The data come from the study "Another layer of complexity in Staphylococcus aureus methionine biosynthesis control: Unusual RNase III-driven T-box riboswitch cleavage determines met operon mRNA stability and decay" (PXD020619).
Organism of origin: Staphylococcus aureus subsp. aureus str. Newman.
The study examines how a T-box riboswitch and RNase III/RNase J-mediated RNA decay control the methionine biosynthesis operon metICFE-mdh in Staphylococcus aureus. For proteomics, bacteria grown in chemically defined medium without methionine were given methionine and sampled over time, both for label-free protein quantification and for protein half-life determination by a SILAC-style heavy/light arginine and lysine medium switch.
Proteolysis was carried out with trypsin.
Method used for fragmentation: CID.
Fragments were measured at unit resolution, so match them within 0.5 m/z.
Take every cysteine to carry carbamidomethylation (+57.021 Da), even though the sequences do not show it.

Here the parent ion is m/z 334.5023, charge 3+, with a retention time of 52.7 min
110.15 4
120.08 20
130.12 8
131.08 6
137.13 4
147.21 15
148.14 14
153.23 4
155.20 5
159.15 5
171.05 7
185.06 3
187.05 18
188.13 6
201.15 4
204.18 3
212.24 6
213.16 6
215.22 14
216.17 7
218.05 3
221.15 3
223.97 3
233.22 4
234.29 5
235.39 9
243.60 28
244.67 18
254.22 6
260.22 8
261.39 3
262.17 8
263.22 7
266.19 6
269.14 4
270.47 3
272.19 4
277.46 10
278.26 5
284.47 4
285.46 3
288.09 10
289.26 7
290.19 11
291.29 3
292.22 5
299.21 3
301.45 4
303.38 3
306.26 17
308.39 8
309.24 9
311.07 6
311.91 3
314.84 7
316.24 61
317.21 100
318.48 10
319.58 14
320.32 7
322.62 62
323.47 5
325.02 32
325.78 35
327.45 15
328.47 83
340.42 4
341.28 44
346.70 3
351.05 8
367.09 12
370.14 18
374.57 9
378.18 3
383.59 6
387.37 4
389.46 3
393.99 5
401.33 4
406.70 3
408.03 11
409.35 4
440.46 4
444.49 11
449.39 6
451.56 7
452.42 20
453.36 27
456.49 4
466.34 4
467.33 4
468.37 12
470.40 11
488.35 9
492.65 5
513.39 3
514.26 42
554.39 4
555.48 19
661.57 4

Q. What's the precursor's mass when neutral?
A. The neutral mass is 1000.485 Da, from (m/z − 1.00728) × 3.

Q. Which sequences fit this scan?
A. NHDFFSVK[Label:13C(6)15N(2)]
Match confidence: 95%

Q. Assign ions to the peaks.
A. 110.15 imm. H | 120.08 imm. F | 155.20 y1+ | 254.22 y2+ | 318.48 y5++ | 328.47 precursor-H2O+++ | 341.28 y3+ | 367.09 b3+ | 374.57 b6++ | 444.49 y7++ | 488.35 y4+ | 514.26 b4+

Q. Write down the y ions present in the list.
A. y1, y2, y3, y4, y5 and y7.